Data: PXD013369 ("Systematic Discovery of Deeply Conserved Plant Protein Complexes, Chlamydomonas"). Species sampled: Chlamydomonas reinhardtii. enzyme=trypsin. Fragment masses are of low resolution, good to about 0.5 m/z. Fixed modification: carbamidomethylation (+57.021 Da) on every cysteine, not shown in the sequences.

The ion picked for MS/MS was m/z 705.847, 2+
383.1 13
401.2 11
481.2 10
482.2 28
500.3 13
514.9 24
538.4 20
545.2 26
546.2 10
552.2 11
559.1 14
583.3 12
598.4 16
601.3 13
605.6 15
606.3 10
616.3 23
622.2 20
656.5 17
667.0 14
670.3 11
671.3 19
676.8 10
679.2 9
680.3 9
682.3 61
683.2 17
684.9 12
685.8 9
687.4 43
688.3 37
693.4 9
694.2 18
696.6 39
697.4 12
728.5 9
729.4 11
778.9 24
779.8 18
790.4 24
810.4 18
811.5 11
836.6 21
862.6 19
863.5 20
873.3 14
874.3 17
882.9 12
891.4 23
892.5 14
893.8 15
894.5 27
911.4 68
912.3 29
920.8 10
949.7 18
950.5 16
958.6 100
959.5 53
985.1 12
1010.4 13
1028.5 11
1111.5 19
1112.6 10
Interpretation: AEVTVTQGSSFER
ID confidence: 99%
Modified residues: none; Matched intensity: 31%; Bonds covered: 6 of 12; Measured neutral mass: 1409.679 Da; Stretches of unproven order: A1-V3, G8-S9, S10-R13
Peaks accounted for:
383.1  b4-H2O
401.2  b4
482.2  b5-H2O
500.3  b5
538.4  y4
583.3  b6-H2O
601.3  b6
682.3  y6
683.2  y6 13C
696.6  p-H2O^2+
729.4  b7
810.4  y7
811.5  y7 13C
911.4  y8
912.3  y8 13C
1010.4  y9
1111.5  y10
1112.6  y10 13C